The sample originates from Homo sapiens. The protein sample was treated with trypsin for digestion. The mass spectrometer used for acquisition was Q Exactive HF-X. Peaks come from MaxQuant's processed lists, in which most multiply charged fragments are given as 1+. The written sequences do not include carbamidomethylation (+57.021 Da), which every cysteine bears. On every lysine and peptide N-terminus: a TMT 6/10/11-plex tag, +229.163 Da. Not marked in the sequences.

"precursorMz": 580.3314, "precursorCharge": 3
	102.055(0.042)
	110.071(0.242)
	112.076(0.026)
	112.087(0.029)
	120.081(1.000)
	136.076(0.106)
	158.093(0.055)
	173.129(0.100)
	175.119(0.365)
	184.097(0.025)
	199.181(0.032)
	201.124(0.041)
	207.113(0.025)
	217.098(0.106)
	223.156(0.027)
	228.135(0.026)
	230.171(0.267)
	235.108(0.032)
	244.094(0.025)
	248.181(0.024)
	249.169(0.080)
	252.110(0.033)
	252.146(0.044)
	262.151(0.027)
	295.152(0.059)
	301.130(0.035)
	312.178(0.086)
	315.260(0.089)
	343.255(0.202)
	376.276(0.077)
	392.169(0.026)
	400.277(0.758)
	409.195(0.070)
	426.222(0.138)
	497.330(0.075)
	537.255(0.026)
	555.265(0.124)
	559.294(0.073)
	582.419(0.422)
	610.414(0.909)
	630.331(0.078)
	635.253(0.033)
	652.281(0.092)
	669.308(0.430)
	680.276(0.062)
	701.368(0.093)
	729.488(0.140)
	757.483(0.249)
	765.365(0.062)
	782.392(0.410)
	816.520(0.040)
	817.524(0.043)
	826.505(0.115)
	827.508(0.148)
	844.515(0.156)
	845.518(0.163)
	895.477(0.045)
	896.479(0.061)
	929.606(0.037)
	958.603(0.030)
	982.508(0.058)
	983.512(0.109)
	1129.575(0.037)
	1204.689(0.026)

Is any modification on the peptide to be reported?
The answer is no.

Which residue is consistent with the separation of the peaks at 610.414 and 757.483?
With a residue mass of 147.068, phenylalanine (F) matches the gap of 147.069.

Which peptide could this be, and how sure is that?
LGPLFSLLNENHR (99%)

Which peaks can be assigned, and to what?
imm E 102.06, imm H 110.07, imm R-NH3 112.09, imm F 120.08, y1-NH3 158.09, int SL-CO 173.13, y1 175.12, int SL 201.12, int FS-CO 207.11, int FS-H2O 217.10, int LN 228.14, intact tag 230.17, int FS 235.11, int NE 244.09, int NH 252.11, y2-NH3 295.15, y2 312.18, a1 315.26, b1 343.26, b2 400.28, y3-NH3 409.20, y3 426.22, b3 497.33, y4-H2O 537.26, y4 555.27, a4 582.42, b4 610.41, y5-NH3 652.28, y5 669.31, a5 729.49, b5 757.48, y6-NH3 765.37, y6 782.39, a6 816.52, b6-H2O 826.51, b6 844.52, b6 iso1 845.52, y7 895.48, y8 982.51, y9 1129.58

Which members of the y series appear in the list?
y1, y2, y3, y4, y5, y6, y7, y8 and y9.

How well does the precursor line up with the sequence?
The m/z calculates to 580.3316, so the error is -0.3 ppm.

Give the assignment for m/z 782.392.
mz=782.392; ion=y6; description=the last 6 residues (LNENHR), charge 1+